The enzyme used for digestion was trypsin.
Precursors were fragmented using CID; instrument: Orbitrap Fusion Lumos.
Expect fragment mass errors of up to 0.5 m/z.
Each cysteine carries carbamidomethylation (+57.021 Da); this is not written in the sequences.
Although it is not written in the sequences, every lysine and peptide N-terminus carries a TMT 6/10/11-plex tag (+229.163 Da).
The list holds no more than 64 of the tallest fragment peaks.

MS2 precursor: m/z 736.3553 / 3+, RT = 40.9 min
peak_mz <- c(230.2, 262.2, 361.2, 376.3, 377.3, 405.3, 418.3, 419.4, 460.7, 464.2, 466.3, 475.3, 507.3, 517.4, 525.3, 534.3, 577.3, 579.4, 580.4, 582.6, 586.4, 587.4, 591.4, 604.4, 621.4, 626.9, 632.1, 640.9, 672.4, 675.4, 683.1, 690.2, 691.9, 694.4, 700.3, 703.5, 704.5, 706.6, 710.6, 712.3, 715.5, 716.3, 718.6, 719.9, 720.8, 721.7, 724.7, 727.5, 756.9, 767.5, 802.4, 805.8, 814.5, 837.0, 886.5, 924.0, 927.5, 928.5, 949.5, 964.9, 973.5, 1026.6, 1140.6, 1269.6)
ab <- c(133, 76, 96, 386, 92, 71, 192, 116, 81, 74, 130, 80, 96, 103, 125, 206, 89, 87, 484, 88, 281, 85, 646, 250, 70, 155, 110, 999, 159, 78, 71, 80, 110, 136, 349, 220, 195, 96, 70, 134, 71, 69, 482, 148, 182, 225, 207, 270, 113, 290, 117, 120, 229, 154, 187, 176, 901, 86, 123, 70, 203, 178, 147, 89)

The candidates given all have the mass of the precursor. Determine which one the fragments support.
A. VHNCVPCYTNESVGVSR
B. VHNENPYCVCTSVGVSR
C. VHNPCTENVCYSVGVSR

C
b and y ions matched to peaks: 11 for A, 13 for B and 23 for C.

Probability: 99%
Matched peaks:
mz,ion
640.9,b9(2+)
927.5,y8
591.4,b8(2+)
580.4,b3
767.5,y7
586.4,y6-18
604.4,y6
814.5,y14(2+)
534.3,b7(2+)
973.5,b15(2+)
418.3,y4
886.5,b13-18(2+)
720.8,b10(2+)
1026.6,y9
924.0,b14(2+)
837.0,b12-18(2+)
1140.6,y10
466.3,b2
802.4,b11(2+)
756.9,y13-18(2+)
632.1,b9-18(2+)
517.4,y5
361.2,y3
1269.6,y11
928.5,y8 iso1
262.2,y2
464.2,y8(2+)